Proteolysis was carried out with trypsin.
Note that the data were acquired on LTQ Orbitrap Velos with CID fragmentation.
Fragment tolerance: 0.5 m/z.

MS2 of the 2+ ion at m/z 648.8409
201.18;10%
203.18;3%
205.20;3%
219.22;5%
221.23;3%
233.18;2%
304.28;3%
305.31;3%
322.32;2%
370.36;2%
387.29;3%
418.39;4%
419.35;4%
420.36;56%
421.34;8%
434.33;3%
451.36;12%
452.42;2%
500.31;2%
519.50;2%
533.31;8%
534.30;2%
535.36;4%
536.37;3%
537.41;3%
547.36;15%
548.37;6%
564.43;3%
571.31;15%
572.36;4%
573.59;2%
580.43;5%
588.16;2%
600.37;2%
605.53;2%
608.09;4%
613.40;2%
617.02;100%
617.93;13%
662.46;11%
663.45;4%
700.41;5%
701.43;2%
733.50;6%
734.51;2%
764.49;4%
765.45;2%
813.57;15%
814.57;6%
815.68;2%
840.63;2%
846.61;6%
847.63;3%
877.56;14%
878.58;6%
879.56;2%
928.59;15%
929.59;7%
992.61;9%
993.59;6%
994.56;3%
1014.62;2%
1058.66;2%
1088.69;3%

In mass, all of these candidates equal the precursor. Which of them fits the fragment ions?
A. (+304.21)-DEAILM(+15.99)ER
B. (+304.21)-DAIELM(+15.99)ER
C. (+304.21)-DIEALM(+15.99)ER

Candidate C, (+304.21)-DIEALM(+15.99)ER.

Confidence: secure
Interpreted peaks:
- 420.36: b1
- 547.36: y4-NH3
- 877.56: y7
- 451.36: y3
- 662.46: b3
- 421.34: b1 iso1
- 533.31: b2
- 993.59: b6
- 548.37: y4-NH3 iso1
- 878.58: y7 iso1
- 733.50: b4
- 846.61: b5
- 663.45: b3 iso1
- 764.49: y6
- 847.63: b5 iso1
- 564.43: y4
- 304.28: y2
- 434.33: y3-NH3
- 994.56: b6 iso1
- 534.30: b2 iso1
- 734.51: b4 iso1
- 452.42: y3 iso1
- 765.45: y6 iso1